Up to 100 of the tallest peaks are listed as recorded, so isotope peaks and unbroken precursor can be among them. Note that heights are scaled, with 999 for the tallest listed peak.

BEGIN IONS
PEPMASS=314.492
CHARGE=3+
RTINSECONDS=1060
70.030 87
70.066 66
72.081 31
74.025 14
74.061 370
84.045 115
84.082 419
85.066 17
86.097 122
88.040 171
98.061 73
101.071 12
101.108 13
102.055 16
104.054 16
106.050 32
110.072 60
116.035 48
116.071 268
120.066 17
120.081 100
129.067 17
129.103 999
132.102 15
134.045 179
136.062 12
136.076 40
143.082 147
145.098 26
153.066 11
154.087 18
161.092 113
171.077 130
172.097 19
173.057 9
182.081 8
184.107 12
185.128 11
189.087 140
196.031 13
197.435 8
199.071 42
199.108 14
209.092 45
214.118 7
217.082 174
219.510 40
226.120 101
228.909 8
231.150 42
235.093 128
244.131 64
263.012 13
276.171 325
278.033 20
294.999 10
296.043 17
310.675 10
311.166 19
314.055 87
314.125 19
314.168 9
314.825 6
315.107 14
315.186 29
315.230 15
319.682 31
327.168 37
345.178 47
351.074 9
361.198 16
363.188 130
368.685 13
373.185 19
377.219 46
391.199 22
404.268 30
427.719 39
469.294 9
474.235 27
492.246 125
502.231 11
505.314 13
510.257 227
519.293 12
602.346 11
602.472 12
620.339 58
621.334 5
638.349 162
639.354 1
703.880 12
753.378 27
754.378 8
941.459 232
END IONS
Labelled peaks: 84.082 (immonium K-NH3) | 74.061 (immonium T) | 941.459 (precursor) | 510.257 (y4) | 134.045 (y1) | 217.082 (y2-H2O) | 88.040 (immonium D) | 638.349 (y5) | 189.087 (b2) | 363.188 (y3) | 171.077 (b2-H2O) | 235.093 (y2) | 492.246 (y4-H2O) | 161.092 (a2) | 120.081 (immonium F) | 620.339 (y5-H2O) | 116.035 (y1-H2O) | 345.178 (y3-H2O) | 377.219 (int(FKT)) | 427.719 (y7^2) | 319.682 (y5^2) | 404.268 (int(KFK)) | 753.378 (y6) | 391.199 (int(DKF)) | 311.166 (y5-NH3^2) | 101.108 (immonium K) | 505.314 (int(KFKT)) | 368.685 (y6-NH3^2) | 519.293 (int(DKFK)) | 310.675 (y5-H2O^2) | 754.378 (y6+i) | 621.334 (y5-NH3) | 639.354 (y5+i)
Match: STDKFKTD - 99%
Molecular formula: C40H64N10O16; Theoretical neutral mass: 940.4502 Da; Explained intensity: 49%

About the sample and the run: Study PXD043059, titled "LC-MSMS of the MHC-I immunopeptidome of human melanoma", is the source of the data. The origin of the sample is Homo sapiens. No protease digestion was performed before the peptides were measured. MS/MS acquired on orbitrap.